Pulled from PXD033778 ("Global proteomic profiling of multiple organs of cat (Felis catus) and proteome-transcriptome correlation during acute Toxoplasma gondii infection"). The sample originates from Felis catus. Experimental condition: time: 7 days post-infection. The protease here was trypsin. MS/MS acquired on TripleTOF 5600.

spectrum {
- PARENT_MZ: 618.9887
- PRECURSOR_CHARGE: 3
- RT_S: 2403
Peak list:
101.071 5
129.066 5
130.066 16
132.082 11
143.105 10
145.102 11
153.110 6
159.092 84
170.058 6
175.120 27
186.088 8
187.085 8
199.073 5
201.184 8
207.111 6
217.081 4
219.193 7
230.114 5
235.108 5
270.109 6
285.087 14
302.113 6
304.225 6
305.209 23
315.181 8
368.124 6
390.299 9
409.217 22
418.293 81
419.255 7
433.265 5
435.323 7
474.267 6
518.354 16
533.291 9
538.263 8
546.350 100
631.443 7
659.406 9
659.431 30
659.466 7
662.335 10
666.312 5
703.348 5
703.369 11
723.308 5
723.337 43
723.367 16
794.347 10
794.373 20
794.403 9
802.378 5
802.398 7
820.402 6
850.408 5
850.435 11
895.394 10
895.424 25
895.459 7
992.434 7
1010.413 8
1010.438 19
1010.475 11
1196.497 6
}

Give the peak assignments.
y1+ +R 175.120, y3+ +SF 409.217, y4+ +E 538.263, y5+ +Q 666.312, y6+ +G 723.337, y7+ +A 794.373, y8+ +T 895.424, y9+ +D 1010.438, b1+ +[iTRAQ8plex]-L 418.293, b2+ +Q 546.350, b3+ +I 659.431, y9-H2O+ 992.434, a1+ 390.299, a2+ 518.354, a3+ 631.443, internal AG 129.066, internal SF-CO 207.111, internal DT 217.081, internal TAG 230.114, internal SF 235.108, internal WD 302.113, Imm-Q 101.071, Imm-W 159.092, whole tag 305.209

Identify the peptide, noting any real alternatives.
[iTRAQ8plex]-LQIWDTAGQESFR
Posterior probability: 99%

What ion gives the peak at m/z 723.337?
The signal at m/z 723.337 corresponds to y6+, namely the last 6 residues (GQESFR), charge 1+.

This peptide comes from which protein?
RAB2B, member RAS oncogene family (RAB2B, A0ABI7XNP4), residues 50 to 62 (shared; other genes: 1).